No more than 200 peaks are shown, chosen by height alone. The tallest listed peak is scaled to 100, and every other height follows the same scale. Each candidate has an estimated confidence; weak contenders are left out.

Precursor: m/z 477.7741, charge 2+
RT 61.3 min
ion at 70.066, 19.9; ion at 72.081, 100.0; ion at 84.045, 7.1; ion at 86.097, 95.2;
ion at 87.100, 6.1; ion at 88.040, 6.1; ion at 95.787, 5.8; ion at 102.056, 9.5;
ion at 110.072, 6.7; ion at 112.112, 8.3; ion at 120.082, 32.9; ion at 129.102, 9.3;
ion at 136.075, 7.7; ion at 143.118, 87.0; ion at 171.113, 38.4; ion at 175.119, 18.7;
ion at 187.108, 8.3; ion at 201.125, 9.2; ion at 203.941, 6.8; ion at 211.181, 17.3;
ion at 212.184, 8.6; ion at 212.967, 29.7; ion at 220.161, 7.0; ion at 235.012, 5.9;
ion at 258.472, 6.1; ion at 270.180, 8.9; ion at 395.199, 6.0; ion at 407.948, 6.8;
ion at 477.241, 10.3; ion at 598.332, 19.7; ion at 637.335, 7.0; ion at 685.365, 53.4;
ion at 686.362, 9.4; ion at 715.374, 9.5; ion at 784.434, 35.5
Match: GIVSFLYR
Certainty: 0.98
Elemental formula: C46H71N11O11
Calculated mass: 953.5335 Da
Bonds covered: 4 of 7
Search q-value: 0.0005
From protein: Alpha-1,3-mannosyl-glycoprotein 2-beta-N-acetylglucosaminyltransferase (MGAT1, Q5E9I4)
Residues: 420-427
Precursor neutral mass: 953.534 Da
Order not shown by the fragments: G1-I2, F5-Y7
Labelled peaks: 175.12 -> y1; 598.33 -> y4; 685.37 -> y5; 784.43 -> y6; 171.11 -> b2; 270.18 -> b3; 143.12 -> a2; 187.11 -> internal VS; 72.08 -> imm(V); 86.10 -> imm(L/I); 120.08 -> imm(F); 136.08 -> imm(Y); 87.10 -> imm(L/I) isotope; 686.36 -> y5 isotope

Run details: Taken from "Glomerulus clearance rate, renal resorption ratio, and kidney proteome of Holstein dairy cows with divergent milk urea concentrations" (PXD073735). Origin (species): Bos taurus. Experimental condition: strain: German Holstein; material: kidney cortex and medulla; medium: total mixed ration, 15% crude protein. Digested with trypsin. Measurements were performed with Q Exactive HF as the instrument.